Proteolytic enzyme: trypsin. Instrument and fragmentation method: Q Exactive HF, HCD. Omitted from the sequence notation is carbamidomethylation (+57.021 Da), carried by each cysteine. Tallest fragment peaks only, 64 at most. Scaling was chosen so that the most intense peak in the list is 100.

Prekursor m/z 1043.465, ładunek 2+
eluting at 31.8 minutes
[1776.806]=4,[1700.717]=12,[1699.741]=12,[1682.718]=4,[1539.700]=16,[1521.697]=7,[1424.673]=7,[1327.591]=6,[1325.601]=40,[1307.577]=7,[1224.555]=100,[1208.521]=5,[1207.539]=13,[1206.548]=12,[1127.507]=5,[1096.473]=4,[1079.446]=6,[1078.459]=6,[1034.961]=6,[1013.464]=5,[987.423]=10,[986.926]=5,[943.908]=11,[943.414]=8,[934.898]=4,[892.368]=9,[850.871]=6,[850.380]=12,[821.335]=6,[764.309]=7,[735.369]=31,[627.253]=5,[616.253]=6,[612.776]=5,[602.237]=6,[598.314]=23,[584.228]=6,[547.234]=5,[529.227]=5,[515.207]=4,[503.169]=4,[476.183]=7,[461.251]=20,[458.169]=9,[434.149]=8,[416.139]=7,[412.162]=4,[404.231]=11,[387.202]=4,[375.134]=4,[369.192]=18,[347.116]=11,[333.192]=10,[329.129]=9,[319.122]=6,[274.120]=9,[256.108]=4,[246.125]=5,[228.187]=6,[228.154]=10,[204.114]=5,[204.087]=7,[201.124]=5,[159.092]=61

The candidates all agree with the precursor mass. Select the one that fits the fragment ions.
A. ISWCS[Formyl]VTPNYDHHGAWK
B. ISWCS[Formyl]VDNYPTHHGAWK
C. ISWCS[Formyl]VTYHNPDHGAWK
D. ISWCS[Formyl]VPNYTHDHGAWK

The answer is ISWCS[Formyl]VTPNYDHHGAWK, option A. Per candidate, the matched b and y ions number 19 for A, 16 for B, 17 for C and 15 for D.

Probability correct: 90%
Explained peaks:
y10	1224.56
Imm-W	159.09
y11	1325.60
y6	735.37
y5	598.31
y4	461.25
b3-H2O	369.19
y13	1539.70
y10-NH3	1207.54
y14	1699.74
y10-H2O	1206.55
internal WC	347.12
y3	404.23
y15++ 13C	943.91
y2	333.19
y16++ 13C	987.42
internal SW	274.12
internal SWC	434.15
y15++	943.41
y13-H2O	1521.70
internal PNYDHH	764.31
y12	1424.67
y11-H2O	1307.58
internal CS[Formyl]VT	476.18
internal SWC-H2O	416.14
internal WC-CO	319.12
parent-NH3++	1034.96
y8	1013.46
y10++	612.78
b4-H2O	529.23
b2	201.12
internal SW-CO	246.13
y9	1127.51
y16++	986.93
b4	547.23
internal PNYDH	627.25
b14	1682.72
y15-NH3++	934.90
internal CS[Formyl]V	375.13
b3	387.20
internal SW-H2O	256.11